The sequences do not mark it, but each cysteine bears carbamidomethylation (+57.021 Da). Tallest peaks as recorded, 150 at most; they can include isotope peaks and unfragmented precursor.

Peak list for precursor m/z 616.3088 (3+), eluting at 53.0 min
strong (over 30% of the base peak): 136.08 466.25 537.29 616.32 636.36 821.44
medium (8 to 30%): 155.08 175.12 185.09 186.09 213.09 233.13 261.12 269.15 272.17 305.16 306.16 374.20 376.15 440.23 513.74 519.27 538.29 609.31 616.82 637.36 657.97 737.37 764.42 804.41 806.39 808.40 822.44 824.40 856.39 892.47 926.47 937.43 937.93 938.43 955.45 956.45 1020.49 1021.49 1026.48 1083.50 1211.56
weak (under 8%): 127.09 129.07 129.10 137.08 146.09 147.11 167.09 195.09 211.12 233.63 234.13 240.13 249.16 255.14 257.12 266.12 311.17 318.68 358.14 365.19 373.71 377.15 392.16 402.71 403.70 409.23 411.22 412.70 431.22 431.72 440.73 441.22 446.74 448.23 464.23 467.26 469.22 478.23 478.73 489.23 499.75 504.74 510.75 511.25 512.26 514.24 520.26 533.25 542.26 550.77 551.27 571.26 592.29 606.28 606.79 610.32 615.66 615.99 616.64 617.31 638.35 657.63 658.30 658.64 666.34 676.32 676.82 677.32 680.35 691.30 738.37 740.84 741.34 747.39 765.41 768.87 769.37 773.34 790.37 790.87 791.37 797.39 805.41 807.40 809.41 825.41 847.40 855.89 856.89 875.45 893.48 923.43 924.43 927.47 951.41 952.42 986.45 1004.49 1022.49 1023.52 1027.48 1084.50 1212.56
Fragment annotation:
175.12: y1
272.17: y2
409.23: y3
466.25: y4
537.29: y5
269.15: y5++
636.36: y6
318.68: y6++
764.42: y7
821.44: y8
411.22: y8++
892.47: y9
446.74: y9++
1023.52: y10
768.87: y15++
797.39: y16++
155.08: b2
311.17: b4
448.23: b5
519.27: b6
666.34: b7
737.37: b8
824.40: b9
412.70: b9++
955.45: b10
478.23: b10++
1026.48: b11
513.74: b11++
1083.50: b12
542.26: b12++
1211.56: b13
606.28: b13++
255.14: y2-NH3
747.39: y7-NH3
374.20: y7-NH3++
804.41: y8-NH3
402.71: y8-NH3++
875.45: y9-NH3
806.39: b9-H2O
403.70: b9-H2O++
937.43: b10-H2O
469.22: b10-H2O++
504.74: b11-H2O++
533.25: b12-H2O++
127.09: a2
129.07: internal AG
167.09: internal GH-CO
186.09: internal GQ
195.09: internal GH
257.12: internal AGQ
266.12: internal GHA
365.19: internal VGHA
609.31: internal PVGHAF
467.26: y4 isotope
478.73: b10++ isotope
514.24: b11++ isotope
538.29: y5 isotope
606.79: b13++ isotope
610.32: internal PVGHAF isotope
637.36: y6 isotope
738.37: b8 isotope
765.41: y7 isotope
769.37: y15++ isotope
805.41: y8-NH3 isotope
807.40: b9-H2O isotope
822.44: y8 isotope
825.41: b9 isotope
893.48: y9 isotope
938.43: b10-H2O isotope
956.45: b10 isotope
1027.48: b11 isotope
1084.50: b12 isotope
1212.56: b13 isotope
Candidate peptides:
- GPVGHAFASMAGQVAGHPR, probability 0.99
Modifications: none; Chemical formula: C80H123N27O22S; Calculated monoisotopic mass: 1845.9057 Da; Precursor mass error: -0.6 ppm; Backbone bonds with an ion: 17 of 18; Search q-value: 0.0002; Precursor neutral mass: 1845.905 Da; Stretches of unproven order: G1-P2

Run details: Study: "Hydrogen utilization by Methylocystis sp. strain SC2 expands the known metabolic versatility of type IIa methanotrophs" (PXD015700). Material from Methylocystis hydrogenophila was analysed. The sample: strain: SC2; material: cells. Protease used: trypsin. Instrument | Q Exactive.